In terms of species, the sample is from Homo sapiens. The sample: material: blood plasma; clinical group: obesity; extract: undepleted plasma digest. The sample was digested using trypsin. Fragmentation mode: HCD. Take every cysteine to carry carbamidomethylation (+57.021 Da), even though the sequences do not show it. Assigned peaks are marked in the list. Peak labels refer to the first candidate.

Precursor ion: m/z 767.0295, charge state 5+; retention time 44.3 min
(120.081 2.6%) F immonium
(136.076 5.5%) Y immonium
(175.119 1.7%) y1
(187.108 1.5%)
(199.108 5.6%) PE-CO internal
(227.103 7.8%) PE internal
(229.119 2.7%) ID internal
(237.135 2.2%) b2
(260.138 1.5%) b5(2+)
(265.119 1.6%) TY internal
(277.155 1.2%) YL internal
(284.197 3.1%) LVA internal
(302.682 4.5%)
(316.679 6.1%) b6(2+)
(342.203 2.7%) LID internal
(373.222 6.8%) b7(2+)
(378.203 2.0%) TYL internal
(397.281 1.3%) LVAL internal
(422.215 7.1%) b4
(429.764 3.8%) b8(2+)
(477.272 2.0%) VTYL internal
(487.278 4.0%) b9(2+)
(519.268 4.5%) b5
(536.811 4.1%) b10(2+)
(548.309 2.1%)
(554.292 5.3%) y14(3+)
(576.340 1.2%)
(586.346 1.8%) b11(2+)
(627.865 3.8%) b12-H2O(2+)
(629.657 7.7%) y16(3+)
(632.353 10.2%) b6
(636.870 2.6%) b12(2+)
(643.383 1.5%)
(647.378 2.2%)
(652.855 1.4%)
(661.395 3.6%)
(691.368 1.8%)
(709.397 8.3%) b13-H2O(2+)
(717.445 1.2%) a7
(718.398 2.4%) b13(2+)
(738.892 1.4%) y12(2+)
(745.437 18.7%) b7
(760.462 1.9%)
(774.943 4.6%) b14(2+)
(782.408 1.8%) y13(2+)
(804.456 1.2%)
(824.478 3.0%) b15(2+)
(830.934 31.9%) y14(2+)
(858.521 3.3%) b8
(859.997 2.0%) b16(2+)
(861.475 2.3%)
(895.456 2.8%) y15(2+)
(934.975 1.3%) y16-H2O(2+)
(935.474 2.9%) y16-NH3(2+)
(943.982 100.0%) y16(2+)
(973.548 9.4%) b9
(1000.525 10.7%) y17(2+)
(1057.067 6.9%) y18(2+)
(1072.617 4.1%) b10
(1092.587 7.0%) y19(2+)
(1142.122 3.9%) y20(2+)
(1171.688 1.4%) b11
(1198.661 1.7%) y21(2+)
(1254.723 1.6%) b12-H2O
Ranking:
#1 VHANPLLIDVVTYLVALIPEPSAQQLREIFNMAR - very strong
Mods: none
Chemical formula: C175H284N46O48S
Theoretical neutral mass: 3830.0917 Da
Intensity explained: 93%
Protein's organism: Homo sapiens
Order not fixed by the main ion series: V1-H2, A3-N4, A23-A33